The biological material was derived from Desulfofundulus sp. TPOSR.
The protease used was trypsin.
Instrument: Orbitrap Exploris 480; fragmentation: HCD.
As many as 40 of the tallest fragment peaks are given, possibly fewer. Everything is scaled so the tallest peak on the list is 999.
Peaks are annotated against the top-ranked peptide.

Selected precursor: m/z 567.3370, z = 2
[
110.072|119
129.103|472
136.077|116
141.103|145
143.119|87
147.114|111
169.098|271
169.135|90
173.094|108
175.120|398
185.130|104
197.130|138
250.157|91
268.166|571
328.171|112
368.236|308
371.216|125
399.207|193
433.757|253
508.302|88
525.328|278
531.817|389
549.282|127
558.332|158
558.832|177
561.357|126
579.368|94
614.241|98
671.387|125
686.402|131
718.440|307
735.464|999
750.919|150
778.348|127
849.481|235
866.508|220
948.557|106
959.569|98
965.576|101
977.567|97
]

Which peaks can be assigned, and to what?
y1 +R at 175.120; y4 +PPR at 525.328; y6 +PL at 735.464; y6(2+) at 368.236; y7 +M at 866.508; y7(2+) at 433.757; y8 +V at 965.576; y9(2+) +P at 531.817; b2 +AP at 169.098; b3 +V at 268.166; b4 +M at 399.207; y4-NH3 at 508.302; y6-NH3 at 718.440; y7-NH3 at 849.481; y8-NH3 at 948.557; b3-H2O at 250.157; a2 at 141.103; precursor-H2O(2+) at 558.332; PV-CO internal at 169.135; PV internal at 197.130; PVM internal at 328.171; PLPPR internal at 561.357; precursor-H2O(2+)+i at 558.832

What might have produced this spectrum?
#1 APVMPLPPRR (prob. 99%)

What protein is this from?
DUF2088 domain-containing protein (GFC01_10165, A0A6N7IRF1, Desulfofundulus thermobenzoicus), residues 4 to 13 (shared; other genes: 1).

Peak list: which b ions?
b2, b3 and b4.